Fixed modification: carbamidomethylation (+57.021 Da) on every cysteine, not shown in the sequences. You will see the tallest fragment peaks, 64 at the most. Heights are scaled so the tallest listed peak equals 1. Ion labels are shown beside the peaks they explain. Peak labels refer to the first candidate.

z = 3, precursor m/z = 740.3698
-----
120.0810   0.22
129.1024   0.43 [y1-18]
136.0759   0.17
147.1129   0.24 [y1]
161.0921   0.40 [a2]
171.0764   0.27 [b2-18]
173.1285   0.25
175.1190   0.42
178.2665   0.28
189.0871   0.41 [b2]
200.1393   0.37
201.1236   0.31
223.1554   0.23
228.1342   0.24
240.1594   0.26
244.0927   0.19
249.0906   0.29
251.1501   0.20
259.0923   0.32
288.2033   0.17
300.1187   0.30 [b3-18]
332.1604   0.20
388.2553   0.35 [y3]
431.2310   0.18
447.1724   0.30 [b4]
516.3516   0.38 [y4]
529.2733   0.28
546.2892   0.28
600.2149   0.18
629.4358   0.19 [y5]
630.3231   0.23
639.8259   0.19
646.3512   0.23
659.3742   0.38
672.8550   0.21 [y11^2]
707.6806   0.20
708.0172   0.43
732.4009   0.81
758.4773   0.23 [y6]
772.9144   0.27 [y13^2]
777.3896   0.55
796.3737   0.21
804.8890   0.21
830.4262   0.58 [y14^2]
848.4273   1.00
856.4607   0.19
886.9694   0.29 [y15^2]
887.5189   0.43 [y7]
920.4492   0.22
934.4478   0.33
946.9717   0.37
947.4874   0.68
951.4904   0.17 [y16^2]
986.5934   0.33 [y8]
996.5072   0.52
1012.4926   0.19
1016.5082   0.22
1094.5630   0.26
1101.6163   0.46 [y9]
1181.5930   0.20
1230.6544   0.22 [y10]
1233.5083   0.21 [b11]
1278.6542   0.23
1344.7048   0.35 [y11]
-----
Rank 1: TSEEIDSLNEDVEEIKLQK
Match confidence: near certain
Formula: C93H155N23O39
Monoisotopic mass: 2218.0853 Da
Error: +1.0 ppm
Intensity explained: 35%
Cleavages seen: 15 of 18
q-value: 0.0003
Source protein: Structural maintenance of chromosomes protein 2 (SMC2, P38989)
Protein's organism: Saccharomyces cerevisiae
Order taken from the database: T1-S2, S7-L8, L17-Q18

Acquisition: The material is from Saccharomyces cerevisiae. Sample details: material: recombinant full-length Sgo1 with condensin holo-complex; treatment: BS3 crosslinking; extract: gel band, GluC then trypsin digest. Cleaved with trypsin. The instrument was Orbitrap Fusion Lumos.